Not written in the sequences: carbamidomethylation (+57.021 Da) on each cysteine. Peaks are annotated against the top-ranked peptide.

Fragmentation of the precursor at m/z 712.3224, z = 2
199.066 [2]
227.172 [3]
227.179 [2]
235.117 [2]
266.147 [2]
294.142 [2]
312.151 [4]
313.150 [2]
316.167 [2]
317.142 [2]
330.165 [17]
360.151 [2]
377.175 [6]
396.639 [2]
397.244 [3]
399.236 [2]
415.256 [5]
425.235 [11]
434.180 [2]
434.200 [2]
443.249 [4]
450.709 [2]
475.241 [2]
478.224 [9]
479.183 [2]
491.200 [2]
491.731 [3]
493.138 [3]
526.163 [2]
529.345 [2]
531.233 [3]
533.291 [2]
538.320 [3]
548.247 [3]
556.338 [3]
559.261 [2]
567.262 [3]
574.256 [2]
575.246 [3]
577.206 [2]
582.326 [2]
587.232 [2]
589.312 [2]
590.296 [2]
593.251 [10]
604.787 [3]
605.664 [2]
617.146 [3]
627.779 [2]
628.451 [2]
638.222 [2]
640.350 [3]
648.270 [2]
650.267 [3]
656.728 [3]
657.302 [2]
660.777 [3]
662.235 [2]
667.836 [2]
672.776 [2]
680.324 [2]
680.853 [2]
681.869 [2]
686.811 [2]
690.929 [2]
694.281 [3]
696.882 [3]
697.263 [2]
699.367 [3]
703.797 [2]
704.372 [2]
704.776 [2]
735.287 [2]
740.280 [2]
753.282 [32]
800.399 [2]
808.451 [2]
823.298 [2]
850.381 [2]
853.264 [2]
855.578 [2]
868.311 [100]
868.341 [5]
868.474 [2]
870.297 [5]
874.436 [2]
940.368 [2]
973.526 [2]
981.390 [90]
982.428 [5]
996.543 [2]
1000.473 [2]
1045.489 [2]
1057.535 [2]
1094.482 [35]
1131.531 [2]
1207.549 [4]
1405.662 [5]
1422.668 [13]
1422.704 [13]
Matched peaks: 377.18 is y3 | 478.22 is y4 | 593.25 is y5 | 753.28 is y6 | 868.31 is y7 | 981.39 is y8 | 491.20 is y8^2+ | 1094.48 is y9 | 1207.55 is y10 | 330.17 is b3 | 443.25 is b4 | 556.34 is b5 | 360.15 is y3-NH3 | 575.25 is y5-H2O | 312.15 is b3-H2O | 425.24 is b4-H2O | 538.32 is b5-H2O | 415.26 is a4
Candidate peptides:
  ESLLLDCDTSDR, probability 99%
Chemical formula: C56H94N16O25S
Calculated monoisotopic mass: 1422.6297 Da
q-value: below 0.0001
Neutral mass: 1422.630 Da

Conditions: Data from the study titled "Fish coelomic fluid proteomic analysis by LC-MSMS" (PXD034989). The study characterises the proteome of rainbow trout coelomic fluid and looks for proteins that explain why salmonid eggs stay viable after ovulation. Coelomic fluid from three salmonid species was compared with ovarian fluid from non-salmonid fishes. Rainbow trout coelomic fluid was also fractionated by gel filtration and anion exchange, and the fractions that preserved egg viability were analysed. Digestion enzyme: trypsin. Instrument: timsTOF Pro.